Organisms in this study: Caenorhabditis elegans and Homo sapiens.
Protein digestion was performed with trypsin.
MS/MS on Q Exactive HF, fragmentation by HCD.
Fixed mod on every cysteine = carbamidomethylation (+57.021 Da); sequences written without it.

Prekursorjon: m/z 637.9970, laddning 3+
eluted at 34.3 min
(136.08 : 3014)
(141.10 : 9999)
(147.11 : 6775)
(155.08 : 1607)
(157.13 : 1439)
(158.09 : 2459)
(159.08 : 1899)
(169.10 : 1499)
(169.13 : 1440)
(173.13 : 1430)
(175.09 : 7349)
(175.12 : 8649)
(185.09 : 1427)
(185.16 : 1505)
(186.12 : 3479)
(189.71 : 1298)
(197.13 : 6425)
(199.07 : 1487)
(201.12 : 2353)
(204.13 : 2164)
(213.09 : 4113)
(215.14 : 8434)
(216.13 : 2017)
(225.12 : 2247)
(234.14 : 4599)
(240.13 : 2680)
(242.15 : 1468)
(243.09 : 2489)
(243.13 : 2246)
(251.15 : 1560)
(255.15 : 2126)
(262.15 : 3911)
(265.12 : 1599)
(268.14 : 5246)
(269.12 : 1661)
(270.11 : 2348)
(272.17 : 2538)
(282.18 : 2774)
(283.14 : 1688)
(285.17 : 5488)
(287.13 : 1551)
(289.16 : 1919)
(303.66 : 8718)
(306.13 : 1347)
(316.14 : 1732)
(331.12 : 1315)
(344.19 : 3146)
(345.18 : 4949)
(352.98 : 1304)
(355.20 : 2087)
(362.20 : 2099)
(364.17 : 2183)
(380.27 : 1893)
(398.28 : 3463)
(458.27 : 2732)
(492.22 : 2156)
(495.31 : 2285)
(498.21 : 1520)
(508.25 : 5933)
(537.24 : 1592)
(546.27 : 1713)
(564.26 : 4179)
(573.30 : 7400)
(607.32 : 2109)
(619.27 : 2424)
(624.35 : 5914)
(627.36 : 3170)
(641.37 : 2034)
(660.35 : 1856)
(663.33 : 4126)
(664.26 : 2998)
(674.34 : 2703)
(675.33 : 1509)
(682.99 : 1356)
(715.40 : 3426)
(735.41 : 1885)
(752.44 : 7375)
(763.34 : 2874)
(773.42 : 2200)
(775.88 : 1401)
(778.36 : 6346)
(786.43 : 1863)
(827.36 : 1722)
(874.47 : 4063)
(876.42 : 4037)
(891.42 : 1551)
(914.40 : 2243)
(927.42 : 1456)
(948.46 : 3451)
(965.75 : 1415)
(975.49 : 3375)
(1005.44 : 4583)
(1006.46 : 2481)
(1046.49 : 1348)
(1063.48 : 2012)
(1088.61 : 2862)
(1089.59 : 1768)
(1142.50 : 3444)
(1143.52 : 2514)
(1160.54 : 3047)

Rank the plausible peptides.
#1 QRPLEKPDGLDVSDQSK - 99%

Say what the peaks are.
y1 at 147.11; y2-H2O at 216.13; y2 at 234.14; b2-NH3 at 268.14; internal PDG at 270.11; b2 at 285.17; internal SDQ at 331.12; y3-H2O at 344.19; y3-NH3 at 345.18; internal EKP at 355.20; y3 at 362.20; b4 at 495.31; y5 at 564.26; b5-NH3 at 607.32; b5 at 624.35; y6 at 663.33; b6-NH3 at 735.41; b6 at 752.44; y7 at 778.36; y9 at 948.46; y10 at 1063.48; y11-NH3 at 1143.52; y11 at 1160.54

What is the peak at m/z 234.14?
The ion at m/z 234.14 is y2, corresponding to the last 2 residues (SK), charge 1+.